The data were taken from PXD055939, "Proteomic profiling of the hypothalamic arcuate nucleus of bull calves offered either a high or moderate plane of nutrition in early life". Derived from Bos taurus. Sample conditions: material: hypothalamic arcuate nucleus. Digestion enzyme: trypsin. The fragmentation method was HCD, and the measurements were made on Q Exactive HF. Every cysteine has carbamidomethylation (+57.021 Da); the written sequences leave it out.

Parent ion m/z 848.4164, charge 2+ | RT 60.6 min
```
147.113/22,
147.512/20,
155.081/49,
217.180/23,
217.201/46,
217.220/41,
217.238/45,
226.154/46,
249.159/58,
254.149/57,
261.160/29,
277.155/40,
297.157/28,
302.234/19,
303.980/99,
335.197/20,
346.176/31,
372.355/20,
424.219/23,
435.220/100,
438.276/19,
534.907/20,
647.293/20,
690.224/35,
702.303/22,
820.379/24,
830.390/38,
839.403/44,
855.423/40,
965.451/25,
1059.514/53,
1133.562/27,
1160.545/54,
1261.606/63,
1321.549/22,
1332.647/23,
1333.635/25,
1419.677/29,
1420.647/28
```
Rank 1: YLSATTGFGSNYVTSK [confident]
Modifications: none
Formula: C76H114N18O26
Explained intensity: 27%
Cleavages seen: 7 of 15
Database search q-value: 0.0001
Precursor neutral mass: 1694.818 Da
What each peak is: y1 at 147.113, a2 at 249.159, b2 at 277.155, y3 at 335.197, b3-H2O at 346.176, y8 at 855.423, y10 at 1059.514, y12 at 1261.606, y13 at 1332.647, y14 at 1419.677